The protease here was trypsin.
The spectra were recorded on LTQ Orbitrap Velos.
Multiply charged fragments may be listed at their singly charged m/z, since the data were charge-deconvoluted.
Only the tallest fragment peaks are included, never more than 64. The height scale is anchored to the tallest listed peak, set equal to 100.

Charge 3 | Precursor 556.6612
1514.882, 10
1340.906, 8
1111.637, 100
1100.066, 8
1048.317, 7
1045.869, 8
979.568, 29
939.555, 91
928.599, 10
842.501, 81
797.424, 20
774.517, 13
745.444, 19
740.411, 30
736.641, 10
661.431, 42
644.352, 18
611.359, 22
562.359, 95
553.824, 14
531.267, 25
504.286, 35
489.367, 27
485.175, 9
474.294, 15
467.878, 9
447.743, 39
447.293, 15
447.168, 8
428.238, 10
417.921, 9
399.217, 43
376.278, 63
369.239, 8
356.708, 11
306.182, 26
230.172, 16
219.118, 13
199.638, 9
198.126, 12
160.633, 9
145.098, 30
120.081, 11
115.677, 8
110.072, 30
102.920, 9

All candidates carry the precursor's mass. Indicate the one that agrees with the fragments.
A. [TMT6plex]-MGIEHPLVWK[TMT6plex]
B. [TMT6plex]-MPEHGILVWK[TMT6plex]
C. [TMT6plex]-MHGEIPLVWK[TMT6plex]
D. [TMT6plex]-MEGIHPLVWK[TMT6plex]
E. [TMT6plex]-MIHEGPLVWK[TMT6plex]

E, peptide [TMT6plex]-MIHEGPLVWK[TMT6plex].

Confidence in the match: firm, 99%
Annotated peaks:
y1	376.278
y2	562.359
y3	661.431
y4	774.517
y6	928.599
b2	474.294
b3	611.359
b3(2+)	306.182
b4	740.411
b5	797.424
b5(2+)	399.217
b6(2+)	447.743
b7(2+)	504.286
b8(2+)	553.824
imm(H)	110.072
cleaved tag	230.172